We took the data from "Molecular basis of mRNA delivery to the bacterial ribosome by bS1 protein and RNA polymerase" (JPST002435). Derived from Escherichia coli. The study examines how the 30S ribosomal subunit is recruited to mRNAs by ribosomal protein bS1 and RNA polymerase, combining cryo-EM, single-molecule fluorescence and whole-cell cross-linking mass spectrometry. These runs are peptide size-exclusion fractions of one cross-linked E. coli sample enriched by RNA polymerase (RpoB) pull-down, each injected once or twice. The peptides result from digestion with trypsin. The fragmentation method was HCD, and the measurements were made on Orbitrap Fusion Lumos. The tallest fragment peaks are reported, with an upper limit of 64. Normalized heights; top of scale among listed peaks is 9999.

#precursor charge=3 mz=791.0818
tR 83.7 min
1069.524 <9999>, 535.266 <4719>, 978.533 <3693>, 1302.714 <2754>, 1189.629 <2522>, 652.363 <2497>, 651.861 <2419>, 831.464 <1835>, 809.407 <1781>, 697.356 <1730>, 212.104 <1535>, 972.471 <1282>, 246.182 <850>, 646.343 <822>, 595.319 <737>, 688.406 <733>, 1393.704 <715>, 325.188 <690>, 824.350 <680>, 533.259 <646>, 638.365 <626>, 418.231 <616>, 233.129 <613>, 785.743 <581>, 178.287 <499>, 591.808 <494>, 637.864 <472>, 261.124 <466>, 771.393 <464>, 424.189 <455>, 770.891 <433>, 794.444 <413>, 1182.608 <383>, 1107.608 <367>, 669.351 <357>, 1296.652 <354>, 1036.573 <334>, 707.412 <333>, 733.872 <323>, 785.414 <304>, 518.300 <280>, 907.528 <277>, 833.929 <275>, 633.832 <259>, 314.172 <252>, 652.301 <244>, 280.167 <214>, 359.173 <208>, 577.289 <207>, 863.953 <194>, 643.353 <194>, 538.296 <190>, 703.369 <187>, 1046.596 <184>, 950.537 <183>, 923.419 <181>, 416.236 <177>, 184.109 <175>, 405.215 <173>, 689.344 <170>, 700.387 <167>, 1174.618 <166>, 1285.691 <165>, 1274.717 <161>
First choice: KFELGLE[+14.0157]FPNLPYYIDGDVK
Confidence in the match: good
Mods: methylation on E7
Mass error: +3.7 ppm
Intensity explained: 87%
Bonds covered: 14 of 19
Species: Schistosoma japonicum
Fragment ions: 246.182 (y2) | 418.231 (y4) | 533.259 (y5) | 646.343 (y6) | 809.407 (y7) | 972.471 (y8) | 1069.524 (y9) | 535.266 (y9²⁺) | 1182.608 (y10) | 591.808 (y10²⁺) | 1296.652 (y11) | 1393.704 (y12) | 697.356 (y12²⁺) | 770.891 (y13²⁺) | 405.215 (b3) | 518.300 (b4) | 688.406 (b6) | 831.464 (b7) | 416.236 (b7²⁺) | 978.533 (b8) | 538.296 (b9²⁺) | 1189.629 (b10) | 595.319 (b10²⁺) | 1302.714 (b11) | 651.861 (b11²⁺) | 700.387 (b12²⁺) | 1285.691 (b11-NH3) | 643.353 (b11-NH3²⁺) | 950.537 (a8) | 1274.717 (a11) | 184.109 (internal PN-CO) | 212.104 (internal PN) | 233.129 (internal PY-CO) | 261.124 (internal PY) | 314.172 (internal GLE[+14.0157]) | 325.188 (internal PNL) | 359.173 (internal FPN) | 424.189 (internal PYY) | 652.301 (internal PYYID) | 652.363 (b11²⁺ isotope) | 771.393 (y13²⁺ isotope)